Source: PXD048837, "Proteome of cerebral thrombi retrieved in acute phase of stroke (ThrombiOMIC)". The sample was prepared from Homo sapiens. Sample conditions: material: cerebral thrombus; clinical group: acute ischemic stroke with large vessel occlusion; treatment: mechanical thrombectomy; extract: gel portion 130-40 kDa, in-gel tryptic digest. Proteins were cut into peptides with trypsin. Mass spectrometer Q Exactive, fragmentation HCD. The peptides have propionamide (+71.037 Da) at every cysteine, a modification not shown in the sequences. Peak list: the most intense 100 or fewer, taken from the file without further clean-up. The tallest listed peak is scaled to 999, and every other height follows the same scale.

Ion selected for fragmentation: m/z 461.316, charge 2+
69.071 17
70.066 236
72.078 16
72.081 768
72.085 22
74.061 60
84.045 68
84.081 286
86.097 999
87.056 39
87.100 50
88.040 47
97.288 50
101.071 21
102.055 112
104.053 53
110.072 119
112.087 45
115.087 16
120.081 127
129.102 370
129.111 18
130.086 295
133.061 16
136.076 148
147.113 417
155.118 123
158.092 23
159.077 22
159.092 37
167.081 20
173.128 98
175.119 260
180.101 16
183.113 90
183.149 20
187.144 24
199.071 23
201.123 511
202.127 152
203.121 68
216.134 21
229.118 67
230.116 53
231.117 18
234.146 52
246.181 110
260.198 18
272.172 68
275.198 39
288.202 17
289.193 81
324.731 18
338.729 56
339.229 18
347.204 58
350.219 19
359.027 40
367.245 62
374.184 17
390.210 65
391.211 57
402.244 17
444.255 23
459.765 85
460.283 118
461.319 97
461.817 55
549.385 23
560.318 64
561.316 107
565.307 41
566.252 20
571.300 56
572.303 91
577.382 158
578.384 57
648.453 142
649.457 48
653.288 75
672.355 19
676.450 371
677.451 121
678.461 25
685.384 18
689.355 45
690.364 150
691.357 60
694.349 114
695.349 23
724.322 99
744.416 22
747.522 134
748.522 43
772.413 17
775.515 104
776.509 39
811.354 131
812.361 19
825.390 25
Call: PLRPIVVK, 0.80
Annotation:
* 147.11 = y1
* 246.18 = y2
* 367.25 = b3
* 577.38 = b5
* 289.19 = b5²⁺
* 676.45 = b6
* 338.73 = b6²⁺
* 775.52 = b7
* 129.10 = y1-H2O
* 130.09 = y1-NH3
* 350.22 = b3-NH3
* 183.15 = a2
* 549.39 = a5
* 648.45 = a6
* 747.52 = a7
* 70.07 = Imm-P
* 72.08 = Imm-V
* 84.08 = Imm-K-NH3
* 86.10 = Imm-L/I
* 112.09 = Imm-R-NH3
* 87.10 = Imm-L/I+i
* 339.23 = b6²⁺+i
* 578.38 = b5+i
* 649.46 = a6+i
* 677.45 = b6+i
* 748.52 = a7+i